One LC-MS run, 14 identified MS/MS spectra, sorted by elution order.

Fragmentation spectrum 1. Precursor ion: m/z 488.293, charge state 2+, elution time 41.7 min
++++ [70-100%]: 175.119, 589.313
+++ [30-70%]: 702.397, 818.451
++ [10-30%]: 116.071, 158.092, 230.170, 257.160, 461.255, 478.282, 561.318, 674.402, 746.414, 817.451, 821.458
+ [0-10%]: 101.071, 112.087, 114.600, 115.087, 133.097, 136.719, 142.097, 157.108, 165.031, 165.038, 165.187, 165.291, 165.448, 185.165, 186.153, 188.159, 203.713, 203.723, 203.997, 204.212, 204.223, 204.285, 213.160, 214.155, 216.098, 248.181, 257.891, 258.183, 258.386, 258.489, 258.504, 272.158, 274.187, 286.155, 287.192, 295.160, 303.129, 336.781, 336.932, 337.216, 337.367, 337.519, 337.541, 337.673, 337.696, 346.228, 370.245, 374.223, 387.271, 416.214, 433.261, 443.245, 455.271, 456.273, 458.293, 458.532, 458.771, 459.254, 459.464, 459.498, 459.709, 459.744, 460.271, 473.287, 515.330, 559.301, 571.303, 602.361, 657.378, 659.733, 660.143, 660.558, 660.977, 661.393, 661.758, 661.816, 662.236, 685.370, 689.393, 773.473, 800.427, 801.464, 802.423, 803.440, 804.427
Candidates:
* (+229.16)-GSSQLVR, 0.99
Molecular formula: C38[13C]4H75N12[15N]O13 | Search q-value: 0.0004 | Source protein: Delta-1-pyrroline-5-carboxylate synthase (Aldh18a1, Q9Z110) | Position in protein: 559-565
Fragment assignments: immonium Q 101.07 | immonium R-NH3 112.09 | y1-H2O 157.11 | y1-NH3 158.09 | y1 175.12 | int(LV-CO) 185.17 | int(LV) 213.16 | int(SQ) 216.10 | intact tag 230.17 | y2-NH3 257.16 | y2 274.19 | b1 287.19 | int(SSQ) 303.13 | a2 346.23 | y3-NH3 370.25 | b2 374.22 | y3 387.27 | int(SSQL) 416.21 | a3 433.26 | b3-H2O 443.25 | b3 461.26 | y4 515.33 | a4 561.32 | b4-H2O 571.30 | b4 589.31 | y5 602.36 | a5 674.40 | b5-NH3 685.37 | y6 689.39 | b5 702.40 | a6 773.47 | b6 801.46

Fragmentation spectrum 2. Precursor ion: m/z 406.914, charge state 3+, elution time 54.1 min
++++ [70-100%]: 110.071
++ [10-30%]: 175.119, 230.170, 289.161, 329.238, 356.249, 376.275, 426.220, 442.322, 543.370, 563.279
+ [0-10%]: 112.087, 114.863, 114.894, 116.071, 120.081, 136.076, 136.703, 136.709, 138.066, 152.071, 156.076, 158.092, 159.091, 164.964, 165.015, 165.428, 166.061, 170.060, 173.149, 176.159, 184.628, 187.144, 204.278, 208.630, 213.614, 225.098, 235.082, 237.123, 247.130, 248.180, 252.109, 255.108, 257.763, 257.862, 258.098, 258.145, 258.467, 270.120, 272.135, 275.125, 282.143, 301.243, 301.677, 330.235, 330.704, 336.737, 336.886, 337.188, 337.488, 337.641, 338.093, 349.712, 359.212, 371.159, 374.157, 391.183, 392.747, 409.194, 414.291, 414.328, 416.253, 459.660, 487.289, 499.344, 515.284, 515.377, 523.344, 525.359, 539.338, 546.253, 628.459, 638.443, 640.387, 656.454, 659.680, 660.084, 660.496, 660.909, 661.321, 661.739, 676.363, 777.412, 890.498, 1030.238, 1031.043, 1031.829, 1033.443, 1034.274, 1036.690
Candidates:
* (+229.16)-VLTLHHNR, 0.99
Molecular formula: C51[13C]4H92N17[15N]O13 | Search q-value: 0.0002 | Source protein: Leucine-rich repeat neuronal protein 4 (Lrrn4, P59383) | Position in protein: 110-117
Fragment assignments: immonium H 110.07 | immonium R-NH3 112.09 | y1-NH3 158.09 | y1 175.12 | y3^2 213.61 | intact tag 230.17 | int(HH-CO) 247.13 | int(HN) 252.11 | y2-NH3 272.14 | int(HH) 275.13 | y4^2 282.14 | y2 289.16 | a1 301.24 | b1 329.24 | y3-NH3 409.19 | a2 414.33 | y3 426.22 | b2 442.32 | a3 515.38 | b3-H2O 525.36 | b3 543.37 | y4-NH3 546.25 | y4 563.28 | a4 628.46 | b4-H2O 638.44 | b4 656.45 | y5 676.36 | y6 777.41 | y7 890.50

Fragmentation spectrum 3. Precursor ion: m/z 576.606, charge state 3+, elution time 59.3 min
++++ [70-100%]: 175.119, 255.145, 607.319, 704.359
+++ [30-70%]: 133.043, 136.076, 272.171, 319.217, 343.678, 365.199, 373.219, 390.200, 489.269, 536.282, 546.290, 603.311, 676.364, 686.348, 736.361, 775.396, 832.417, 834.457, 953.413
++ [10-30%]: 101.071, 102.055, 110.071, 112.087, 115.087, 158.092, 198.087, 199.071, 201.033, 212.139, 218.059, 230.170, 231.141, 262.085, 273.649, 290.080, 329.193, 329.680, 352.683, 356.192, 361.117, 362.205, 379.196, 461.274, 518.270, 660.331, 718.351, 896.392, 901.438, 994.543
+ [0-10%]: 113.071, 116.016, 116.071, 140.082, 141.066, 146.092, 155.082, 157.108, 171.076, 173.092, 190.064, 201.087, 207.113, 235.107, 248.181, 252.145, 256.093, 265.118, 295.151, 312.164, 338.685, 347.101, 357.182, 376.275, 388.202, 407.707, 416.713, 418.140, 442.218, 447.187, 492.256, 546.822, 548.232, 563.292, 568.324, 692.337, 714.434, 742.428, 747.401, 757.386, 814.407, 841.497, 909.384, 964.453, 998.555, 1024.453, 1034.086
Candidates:
* (+229.16)-C(+57.02)VGGTAGC(+57.02)EAYTPR, 0.99
Molecular formula: C68[13C]4H115N20[15N]O24S2 | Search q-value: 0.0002 | Source protein: Store-operated calcium entry-associated regulatory factor (Saraf, Q8R3Q0) | Position in protein: 67-80
Fragment assignments: immonium E 102.06 | immonium R-NH3 112.09 | immonium C(cam) 133.04 | immonium Y 136.08 | int(TA-H2O) 155.08 | y1-H2O 157.11 | y1-NH3 158.09 | int(TA) 173.09 | y1 175.12 | int(GC(+57.02)-CO) 190.06 | int(EA) 201.09 | int(AY-CO) 207.11 | int(GC(+57.02)) 218.06 | intact tag 230.17 | int(AY) 235.11 | y2-NH3 255.15 | int(C(+57.02)E-CO) 262.09 | int(YT) 265.12 | y2 272.17 | int(C(+57.02)E) 290.08 | int(GC(+57.02)E) 347.10 | y3-NH3 356.19 | int(C(+57.02)EA) 361.12 | a1 362.21 | y3 373.22 | b1 390.20 | int(AGC(+57.02)E) 418.14 | a2 461.27 | b2 489.27 | y4-H2O 518.27 | y4 536.28 | b3 546.29 | b4 603.31 | y5 607.32 | a5 676.36 | b5-H2O 686.35 | b5 704.36 | y6-H2O 718.35 | y6 736.36 | a6 747.40 | b6-H2O 757.39 | b6 775.40 | b7-H2O 814.41 | b7 832.42 | y7 896.39 | y8 953.41 | y9 1024.45

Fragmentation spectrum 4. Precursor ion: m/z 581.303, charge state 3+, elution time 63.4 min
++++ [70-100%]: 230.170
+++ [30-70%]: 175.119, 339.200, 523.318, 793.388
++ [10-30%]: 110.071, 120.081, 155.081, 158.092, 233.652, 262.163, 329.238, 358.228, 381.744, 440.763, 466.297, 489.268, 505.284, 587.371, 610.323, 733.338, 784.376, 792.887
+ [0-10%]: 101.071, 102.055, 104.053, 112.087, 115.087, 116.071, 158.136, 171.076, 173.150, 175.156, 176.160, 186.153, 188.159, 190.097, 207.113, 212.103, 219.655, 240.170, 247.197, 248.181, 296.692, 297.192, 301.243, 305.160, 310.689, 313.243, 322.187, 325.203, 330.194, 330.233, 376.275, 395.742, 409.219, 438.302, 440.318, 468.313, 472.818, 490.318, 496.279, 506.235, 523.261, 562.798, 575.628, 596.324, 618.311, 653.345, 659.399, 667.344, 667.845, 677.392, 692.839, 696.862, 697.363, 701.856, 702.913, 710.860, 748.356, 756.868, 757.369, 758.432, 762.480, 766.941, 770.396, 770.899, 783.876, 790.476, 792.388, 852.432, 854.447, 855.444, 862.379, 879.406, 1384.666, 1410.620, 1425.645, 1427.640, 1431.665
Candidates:
* (+229.16)-QMEDEK(+229.16)NSFR, 0.99
Molecular formula: C68[13C]8H122N18[15N]2O24S | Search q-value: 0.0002 | Source protein: Myosin-9 (Myh9, Q8VDD5) | Position in protein: 1333-1342
Fragment assignments: immonium Q 101.07 | immonium E 102.06 | immonium M 104.05 | immonium R-NH3 112.09 | immonium F 120.08 | y1-NH3 158.09 | y1 175.12 | intact tag 230.17 | y2-NH3 305.16 | y2 322.19 | a1 330.23 | b1 358.23 | y3 409.22 | y5^2 440.76 | b2 489.27 | y6-H2O^2 496.28 | y6^2 505.28 | y4-NH3 506.24 | y4 523.26 | y7^2 562.80 | precursor-NH3^3 575.63 | b6^2 610.32 | b3 618.31 | b7^2 667.34 | b7^2+i 667.85 | y9^2 692.84 | b8-H2O^2 701.86 | b8^2 710.86 | b4 733.34 | b5 862.38 | y9 1384.67
Another precursor seems to contribute: (+229.16)-VHGPGIQSGTTNK(+229.16)PNK(+229.16)/4 at m/z 581.34, with y1 376.28 | b2 466.30 | y2 490.32 | b3 523.32 | y3 587.37 | b5 677.39 | b6 790.48

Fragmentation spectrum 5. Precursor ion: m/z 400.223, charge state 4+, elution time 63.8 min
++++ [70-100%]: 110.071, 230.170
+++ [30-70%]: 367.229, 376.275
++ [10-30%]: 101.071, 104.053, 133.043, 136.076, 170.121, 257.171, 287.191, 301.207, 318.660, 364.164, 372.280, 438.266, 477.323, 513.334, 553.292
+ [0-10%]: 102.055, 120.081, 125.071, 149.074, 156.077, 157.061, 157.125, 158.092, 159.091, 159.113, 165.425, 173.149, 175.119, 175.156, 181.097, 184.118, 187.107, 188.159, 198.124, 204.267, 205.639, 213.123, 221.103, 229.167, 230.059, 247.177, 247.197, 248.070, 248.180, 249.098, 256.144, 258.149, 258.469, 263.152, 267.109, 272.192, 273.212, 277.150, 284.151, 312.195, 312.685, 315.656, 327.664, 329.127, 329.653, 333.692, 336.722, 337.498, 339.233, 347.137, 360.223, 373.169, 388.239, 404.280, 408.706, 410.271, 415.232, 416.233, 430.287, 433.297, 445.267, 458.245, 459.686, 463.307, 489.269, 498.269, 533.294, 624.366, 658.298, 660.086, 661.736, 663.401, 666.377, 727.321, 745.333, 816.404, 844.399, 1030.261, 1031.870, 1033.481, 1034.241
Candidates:
* (+229.16)-HMC(+57.02)SVLQHK(+229.16), 0.99
Molecular formula: C63[13C]8H118N18[15N]2O17S2 | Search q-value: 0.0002 | Source protein: Leucine-rich repeat flightless-interacting protein 2 (Lrrfip2, Q91WK0) | Position in protein: 192-200
Fragment assignments: immonium Q 101.07 | immonium M 104.05 | immonium H 110.07 | immonium C(cam) 133.04 | b1^2 184.12 | intact tag 230.17 | y2^2 257.17 | y3-NH3^2 312.69 | int(C(+57.02)SV-H2O) 329.13 | b3^2 329.65 | a1 339.23 | int(C(+57.02)SV) 347.14 | b4-H2O^2 364.16 | b1 367.23 | b4^2 373.17 | y1 376.28 | b2 498.27 | y2 513.33 | precursor^3 533.29 | y3-NH3 624.37 | b3 658.30 | b4-H2O 727.32 | b4 745.33 | a5 816.40 | b5 844.40

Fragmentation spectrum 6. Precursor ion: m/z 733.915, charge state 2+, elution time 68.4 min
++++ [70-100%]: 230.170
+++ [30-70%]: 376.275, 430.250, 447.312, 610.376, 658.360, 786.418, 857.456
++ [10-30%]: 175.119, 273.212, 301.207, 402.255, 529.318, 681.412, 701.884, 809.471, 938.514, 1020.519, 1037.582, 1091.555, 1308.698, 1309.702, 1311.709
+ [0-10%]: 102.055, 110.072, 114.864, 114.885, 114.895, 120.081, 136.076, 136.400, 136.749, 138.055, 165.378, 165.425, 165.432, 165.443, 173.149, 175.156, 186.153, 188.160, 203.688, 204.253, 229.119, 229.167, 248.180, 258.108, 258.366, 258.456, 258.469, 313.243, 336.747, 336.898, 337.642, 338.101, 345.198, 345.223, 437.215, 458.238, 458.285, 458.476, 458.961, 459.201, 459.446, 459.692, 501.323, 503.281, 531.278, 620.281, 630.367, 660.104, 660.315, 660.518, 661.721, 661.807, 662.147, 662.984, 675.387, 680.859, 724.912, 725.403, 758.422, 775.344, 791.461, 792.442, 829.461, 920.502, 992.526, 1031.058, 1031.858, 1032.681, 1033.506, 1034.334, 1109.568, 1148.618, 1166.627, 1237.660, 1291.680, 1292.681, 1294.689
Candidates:
* (+229.16)-AEVEQAYAK(+229.16), 0.99
Molecular formula: C60[13C]8H109N13[15N]2O20 | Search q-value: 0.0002 | Source protein: Cdc42-interacting protein 4 (Trip10, Q8CJ53) | Position in protein: 36-44
Fragment assignments: immonium E 102.06 | immonium Y 136.08 | int(EV) 229.12 | intact tag 230.17 | int(EQ) 258.11 | a1 273.21 | b1 301.21 | y1 376.28 | a2 402.26 | b2 430.25 | y2 447.31 | a3 501.32 | b3 529.32 | y3 610.38 | a4 630.37 | b4 658.36 | y4 681.41 | precursor-H2O^2 724.91 | precursor-NH3^2 725.40 | a5 758.42 | b5 786.42 | y5-NH3 792.44 | y5 809.47 | a6 829.46 | b6 857.46 | y6-H2O 920.50 | y6 938.51 | a7 992.53 | b7 1020.52 | y7 1037.58 | b8 1091.56 | y8-H2O 1148.62 | y8 1166.63

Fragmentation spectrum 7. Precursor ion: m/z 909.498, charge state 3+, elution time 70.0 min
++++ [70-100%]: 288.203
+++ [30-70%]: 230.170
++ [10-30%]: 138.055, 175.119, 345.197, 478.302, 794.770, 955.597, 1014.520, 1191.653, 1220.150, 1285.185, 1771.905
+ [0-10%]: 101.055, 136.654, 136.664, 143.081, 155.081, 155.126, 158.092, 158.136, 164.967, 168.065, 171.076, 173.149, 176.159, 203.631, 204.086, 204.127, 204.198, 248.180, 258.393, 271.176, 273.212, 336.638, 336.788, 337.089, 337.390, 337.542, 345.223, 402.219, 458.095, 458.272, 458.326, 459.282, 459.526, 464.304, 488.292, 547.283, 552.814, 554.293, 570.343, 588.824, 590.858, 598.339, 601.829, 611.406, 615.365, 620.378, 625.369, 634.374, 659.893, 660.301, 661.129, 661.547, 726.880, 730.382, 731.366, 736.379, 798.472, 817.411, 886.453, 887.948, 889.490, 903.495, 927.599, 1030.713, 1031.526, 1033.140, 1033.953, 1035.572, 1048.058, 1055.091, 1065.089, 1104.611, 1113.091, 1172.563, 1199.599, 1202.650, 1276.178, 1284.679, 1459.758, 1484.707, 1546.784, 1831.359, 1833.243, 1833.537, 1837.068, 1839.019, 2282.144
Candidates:
* (+229.16)-DGPVK(+229.16)PQSPEEEK(+229.16)AGSDLR, 0.99
Molecular formula: C109[13C]12H199N28[15N]3O39 | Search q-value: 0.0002 | Source protein: Zinc transporter SLC39A7 (Slc39a7, Q31125) | Position in protein: 305-323
Fragment assignments: int(GP) 155.08 | y1-NH3 158.09 | y1 175.12 | intact tag 230.17 | y2-NH3 271.18 | y2 288.20 | b1 345.20 | b2 402.22 | b5^2 478.30 | y7^2 488.29 | y5 547.28 | y8^2 552.81 | a4 570.34 | b7^2 590.86 | b4 598.34 | int(GPVK(+229.16)) 611.41 | int(EK(+229.16)AG) 615.37 | b8-H2O^2 625.37 | b8^2 634.37 | y11^2 730.38 | y18^3 794.77 | y14^2 886.45 | precursor-H2O^3 903.50 | a5 927.60 | b5 955.60 | b13^2 1055.09 | y15^2 1065.09 | y8 1104.61 | y18^2 1191.65 | b17^2 1220.15 | y11 1459.76 | y12 1546.78 | y14 1771.91

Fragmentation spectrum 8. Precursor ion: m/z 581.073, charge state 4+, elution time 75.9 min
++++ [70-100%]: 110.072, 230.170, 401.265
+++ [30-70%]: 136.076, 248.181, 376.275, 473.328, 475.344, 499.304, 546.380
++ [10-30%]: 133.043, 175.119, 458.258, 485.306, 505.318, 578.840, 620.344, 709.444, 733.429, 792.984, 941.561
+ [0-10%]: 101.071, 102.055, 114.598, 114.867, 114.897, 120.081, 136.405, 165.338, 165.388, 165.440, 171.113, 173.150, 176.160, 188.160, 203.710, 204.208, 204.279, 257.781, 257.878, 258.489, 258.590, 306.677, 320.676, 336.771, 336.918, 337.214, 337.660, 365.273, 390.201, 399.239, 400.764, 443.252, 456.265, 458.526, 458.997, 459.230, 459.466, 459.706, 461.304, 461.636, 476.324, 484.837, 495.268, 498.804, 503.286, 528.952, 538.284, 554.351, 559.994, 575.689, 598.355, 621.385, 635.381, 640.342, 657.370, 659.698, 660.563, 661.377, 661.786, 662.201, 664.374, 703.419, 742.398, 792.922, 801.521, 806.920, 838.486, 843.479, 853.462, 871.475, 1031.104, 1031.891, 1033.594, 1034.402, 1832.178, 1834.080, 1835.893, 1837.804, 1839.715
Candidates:
* (+229.16)-C(+57.02)IHK(+229.16)PTC(+57.02)QEYAVK(+229.16), 0.99
Molecular formula: C94[13C]12H172N23[15N]3O27S2 | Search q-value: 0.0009 | Source protein: Phosphorylase b kinase gamma catalytic chain, skeletal muscle/heart isoform (Phkg1, P07934) | Position in protein: 37-49
Fragment assignments: immonium Q 101.07 | immonium E 102.06 | immonium H 110.07 | immonium C(cam) 133.04 | immonium Y 136.08 | intact tag 230.17 | b3^2 320.68 | y1 376.28 | b1 390.20 | b6^3 399.24 | y2 475.34 | b8^3 495.27 | b4^2 499.30 | b2 503.29 | b9^3 538.28 | y3 546.38 | b6^2 598.36 | b3 640.34 | y4 709.44 | b8^2 742.40 | b9^2 806.92 | y5 838.49

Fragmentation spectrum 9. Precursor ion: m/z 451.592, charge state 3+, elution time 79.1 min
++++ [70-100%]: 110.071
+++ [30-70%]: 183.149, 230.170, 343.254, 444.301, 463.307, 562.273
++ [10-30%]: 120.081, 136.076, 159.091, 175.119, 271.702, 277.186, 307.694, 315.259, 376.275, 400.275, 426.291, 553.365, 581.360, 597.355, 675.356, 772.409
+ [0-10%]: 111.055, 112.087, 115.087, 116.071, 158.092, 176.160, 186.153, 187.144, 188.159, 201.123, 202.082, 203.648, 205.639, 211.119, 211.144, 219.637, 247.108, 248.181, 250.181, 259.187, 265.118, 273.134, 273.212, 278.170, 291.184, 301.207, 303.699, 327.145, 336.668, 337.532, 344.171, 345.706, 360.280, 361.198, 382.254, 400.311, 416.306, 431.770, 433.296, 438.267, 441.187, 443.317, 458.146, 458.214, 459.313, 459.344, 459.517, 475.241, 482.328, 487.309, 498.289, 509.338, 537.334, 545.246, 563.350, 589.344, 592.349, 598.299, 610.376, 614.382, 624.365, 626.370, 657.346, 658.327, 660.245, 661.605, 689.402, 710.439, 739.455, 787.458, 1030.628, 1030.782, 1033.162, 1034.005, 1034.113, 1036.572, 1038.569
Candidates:
* (+229.16)-LTHPISNWR, 0.99
Molecular formula: C59[13C]4H98N17[15N]O15 | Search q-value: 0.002 | Source protein: Lysophosphatidylcholine acyltransferase 2 (Lpcat2, Q8BYI6) | Position in protein: 95-103
Fragment assignments: immonium H 110.07 | immonium R-NH3 112.09 | y1-NH3 158.09 | immonium W 159.09 | y1 175.12 | int(PI-CO) 183.15 | int(IS) 201.12 | int(SN) 202.08 | int(PI) 211.14 | intact tag 230.17 | b3^2 291.18 | a1 315.26 | b1 343.25 | y2-NH3 344.17 | y2 361.20 | a2 416.31 | b2-H2O 426.29 | b2 444.30 | y3-NH3 458.21 | y3 475.24 | y4-NH3 545.25 | a3 553.37 | y4 562.27 | b3-H2O 563.35 | b3 581.36 | int(PISNW) 598.30 | y5-H2O 657.35 | y5-NH3 658.33 | y5 675.36 | y6 772.41

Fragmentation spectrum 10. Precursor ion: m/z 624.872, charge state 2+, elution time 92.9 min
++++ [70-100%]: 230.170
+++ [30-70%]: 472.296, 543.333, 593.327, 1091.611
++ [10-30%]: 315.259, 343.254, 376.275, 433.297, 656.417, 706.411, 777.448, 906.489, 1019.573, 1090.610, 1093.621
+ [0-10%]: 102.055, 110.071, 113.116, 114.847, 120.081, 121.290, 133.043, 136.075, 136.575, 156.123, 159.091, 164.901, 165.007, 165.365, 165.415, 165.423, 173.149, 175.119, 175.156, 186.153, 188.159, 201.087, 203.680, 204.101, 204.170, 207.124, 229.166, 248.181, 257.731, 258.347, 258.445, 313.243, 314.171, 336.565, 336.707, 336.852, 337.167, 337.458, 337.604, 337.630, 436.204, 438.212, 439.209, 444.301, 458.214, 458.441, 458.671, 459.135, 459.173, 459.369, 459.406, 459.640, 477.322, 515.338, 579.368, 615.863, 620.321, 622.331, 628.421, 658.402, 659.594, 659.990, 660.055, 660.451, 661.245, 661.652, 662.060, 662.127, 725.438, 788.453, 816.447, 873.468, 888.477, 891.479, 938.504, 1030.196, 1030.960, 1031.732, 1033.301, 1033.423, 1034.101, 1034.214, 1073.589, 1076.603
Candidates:
* (+229.16)-LEALC(+57.02)GK(+229.16), 0.99
Molecular formula: C49[13C]8H99N11[15N]2O15S | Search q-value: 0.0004 | Source protein: RCC1 and BTB domain-containing protein 1 (Rcbtb1, Q6NXM2) | Position in protein: 68-74
Fragment assignments: immonium E 102.06 | immonium C(cam) 133.04 | int(EA) 201.09 | intact tag 230.17 | int(EAL) 314.17 | a1 315.26 | b1 343.25 | y1 376.28 | y2 433.30 | a2 444.30 | b2 472.30 | a3 515.34 | b3 543.33 | y3 593.33 | precursor-H2O^2 615.86 | a4 628.42 | b4 656.42 | y4 706.41 | y5 777.45 | a5 788.45 | b5 816.45 | b6 873.47 | y6-H2O 888.48 | y6 906.49

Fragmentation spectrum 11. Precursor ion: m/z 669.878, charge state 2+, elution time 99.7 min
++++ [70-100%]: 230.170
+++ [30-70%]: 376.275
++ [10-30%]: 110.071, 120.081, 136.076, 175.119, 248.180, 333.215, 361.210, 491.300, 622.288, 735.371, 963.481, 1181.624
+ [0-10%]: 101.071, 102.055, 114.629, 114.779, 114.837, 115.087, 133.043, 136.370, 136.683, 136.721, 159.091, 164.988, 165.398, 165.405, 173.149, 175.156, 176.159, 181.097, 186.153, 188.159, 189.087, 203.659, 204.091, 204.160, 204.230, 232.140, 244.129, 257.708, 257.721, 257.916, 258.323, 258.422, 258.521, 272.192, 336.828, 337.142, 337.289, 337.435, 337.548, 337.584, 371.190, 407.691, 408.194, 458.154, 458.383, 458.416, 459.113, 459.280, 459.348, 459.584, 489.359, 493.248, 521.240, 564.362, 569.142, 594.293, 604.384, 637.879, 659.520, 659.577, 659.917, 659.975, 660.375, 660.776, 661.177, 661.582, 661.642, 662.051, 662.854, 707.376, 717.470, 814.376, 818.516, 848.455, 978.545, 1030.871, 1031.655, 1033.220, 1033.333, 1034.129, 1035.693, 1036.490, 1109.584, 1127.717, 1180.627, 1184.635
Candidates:
* (+229.16)-MC(+57.02)TLIDK(+229.16), 0.99
Molecular formula: C52[13C]8H105N11[15N]2O16S2 | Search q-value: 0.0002 | Source protein: Coatomer subunit alpha (Copa, Q8CIE6) | Position in protein: 40-46
Fragment assignments: immonium C(cam) 133.04 | intact tag 230.17 | a1 333.22 | b1 361.21 | y1 376.28 | y2 491.30 | a2 493.25 | b2 521.24 | a3 594.29 | y3 604.38 | b3 622.29 | a4 707.38 | y4 717.47 | b4 735.37 | y5 818.52 | b5 848.46 | b6 963.48 | y6 978.55

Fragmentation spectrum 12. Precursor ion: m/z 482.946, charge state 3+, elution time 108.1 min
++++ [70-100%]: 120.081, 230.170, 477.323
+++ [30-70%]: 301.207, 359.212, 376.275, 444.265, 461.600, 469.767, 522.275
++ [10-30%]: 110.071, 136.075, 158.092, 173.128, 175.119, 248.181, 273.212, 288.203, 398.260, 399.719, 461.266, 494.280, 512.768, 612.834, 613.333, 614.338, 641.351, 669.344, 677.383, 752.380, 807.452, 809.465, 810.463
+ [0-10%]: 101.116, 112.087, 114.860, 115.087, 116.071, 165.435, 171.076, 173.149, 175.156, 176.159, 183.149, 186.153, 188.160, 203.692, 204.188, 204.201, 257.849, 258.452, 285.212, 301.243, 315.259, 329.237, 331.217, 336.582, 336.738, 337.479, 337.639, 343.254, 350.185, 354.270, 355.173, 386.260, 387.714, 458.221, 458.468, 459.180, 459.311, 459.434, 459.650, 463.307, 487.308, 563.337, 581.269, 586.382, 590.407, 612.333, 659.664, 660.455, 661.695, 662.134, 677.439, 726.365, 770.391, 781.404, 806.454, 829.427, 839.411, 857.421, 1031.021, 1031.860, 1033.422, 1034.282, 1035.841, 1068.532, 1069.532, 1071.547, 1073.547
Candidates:
* (+229.16)-EYFTSLTK(+229.16), 0.99
Molecular formula: C62[13C]8H109N11[15N]2O19 | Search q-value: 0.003 | Source protein: Regulator of nonsense transcripts 2 (Upf2, A2AT37) | Position in protein: 357-364
Fragment assignments: immonium F 120.08 | immonium Y 136.08 | intact tag 230.17 | a1 331.22 | b1 359.21 | y1 376.28 | y2-H2O 459.31 | y2 477.32 | a2 494.28 | b2 522.28 | y3 590.41 | a3 641.35 | b3 669.34 | y4 677.44 | b4-H2O 752.38 | b4 770.39 | a5 829.43 | b5-H2O 839.41 | b5 857.42 | b7 1071.55

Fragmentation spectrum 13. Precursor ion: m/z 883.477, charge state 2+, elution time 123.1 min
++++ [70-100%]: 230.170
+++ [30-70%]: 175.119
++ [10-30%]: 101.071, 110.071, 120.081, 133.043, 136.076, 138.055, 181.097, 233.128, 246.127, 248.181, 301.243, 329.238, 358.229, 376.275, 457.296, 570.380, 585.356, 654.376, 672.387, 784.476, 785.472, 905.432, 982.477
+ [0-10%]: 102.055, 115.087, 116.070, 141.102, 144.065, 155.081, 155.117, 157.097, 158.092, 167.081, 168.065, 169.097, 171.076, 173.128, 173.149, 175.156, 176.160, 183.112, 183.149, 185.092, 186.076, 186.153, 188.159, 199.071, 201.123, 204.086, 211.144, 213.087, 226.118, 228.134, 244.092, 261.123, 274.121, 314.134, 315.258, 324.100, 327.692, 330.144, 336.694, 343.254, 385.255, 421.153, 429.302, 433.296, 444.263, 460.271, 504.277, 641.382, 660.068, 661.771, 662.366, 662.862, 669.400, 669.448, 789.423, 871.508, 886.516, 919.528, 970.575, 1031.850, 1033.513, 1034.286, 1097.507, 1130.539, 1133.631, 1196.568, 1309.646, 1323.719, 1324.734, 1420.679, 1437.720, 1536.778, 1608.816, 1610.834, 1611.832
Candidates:
* (+229.16)-VQLVDSVYC(+57.02)IGQR, 0.99
Molecular formula: C74[13C]4H129N20[15N]O23S | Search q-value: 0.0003 | Source protein: Cytoplasmic protein NCK2 (Nck2, O55033) | Position in protein: 335-347
Fragment assignments: immonium Q 101.07 | immonium C(cam) 133.04 | immonium Y 136.08 | y1-NH3 158.09 | y1 175.12 | intact tag 230.17 | a1 301.24 | b1 329.24 | a2 429.30 | b2 457.30 | b3 570.38 | b4 669.45 | b5 784.48 | b6 871.51 | b7 970.58 | y8 982.48 | y9 1097.51 | b8 1133.63 | y10 1196.57 | y11 1309.65 | y12-NH3 1420.68 | y12 1437.72

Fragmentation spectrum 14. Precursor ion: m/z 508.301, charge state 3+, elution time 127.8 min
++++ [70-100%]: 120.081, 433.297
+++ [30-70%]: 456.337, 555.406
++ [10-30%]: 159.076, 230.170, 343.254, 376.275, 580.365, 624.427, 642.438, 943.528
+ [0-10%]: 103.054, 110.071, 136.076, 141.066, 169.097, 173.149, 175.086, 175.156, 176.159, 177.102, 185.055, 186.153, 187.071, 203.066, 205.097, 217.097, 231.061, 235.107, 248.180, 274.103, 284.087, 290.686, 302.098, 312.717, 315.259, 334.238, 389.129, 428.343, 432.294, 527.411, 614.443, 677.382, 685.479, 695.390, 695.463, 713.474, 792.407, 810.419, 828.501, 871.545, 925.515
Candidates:
* (+229.16)-LLVSADDFGK(+229.16), 0.99
Molecular formula: C64[13C]8H117N13[15N]2O20 | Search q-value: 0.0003 | Source protein: Echinoderm microtubule-associated protein-like 2 (Eml2, Q7TNG5) | Position in protein: 587-596
Fragment assignments: immonium F 120.08 | int(SA-H2O) 141.07 | int(SA) 159.08 | int(FG-CO) 177.10 | int(AD) 187.07 | int(DD-CO) 203.07 | int(FG) 205.10 | intact tag 230.17 | int(DD) 231.06 | int(SAD) 274.10 | y3^2 290.69 | int(ADD) 302.10 | a1 315.26 | b1 343.25 | y1 376.28 | int(SADD) 389.13 | a2 428.34 | y2 433.30 | b2 456.34 | a3 527.41 | b3 555.41 | y3 580.37 | a4 614.44 | b4-H2O 624.43 | b4 642.44 | y4-H2O 677.38 | a5 685.48 | y4 695.39 | b5-H2O 695.46 | b5 713.47 | y5-H2O 792.41 | y5 810.42 | b6 828.50 | b7-H2O 925.52 | b7 943.53

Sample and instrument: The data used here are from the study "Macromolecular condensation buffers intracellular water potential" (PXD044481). Source species: Mus musculus. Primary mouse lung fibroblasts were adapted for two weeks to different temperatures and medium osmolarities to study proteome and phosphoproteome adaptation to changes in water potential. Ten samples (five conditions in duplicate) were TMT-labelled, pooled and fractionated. Sample details: material: primary lung fibroblasts; tmt channels: control, hypoosmotic, hyperosmotic, low temperature, high temperature (duplicates) mixed in one run. Digested with trypsin. Fragmentation was carried out by HCD, with Q Exactive as the instrument.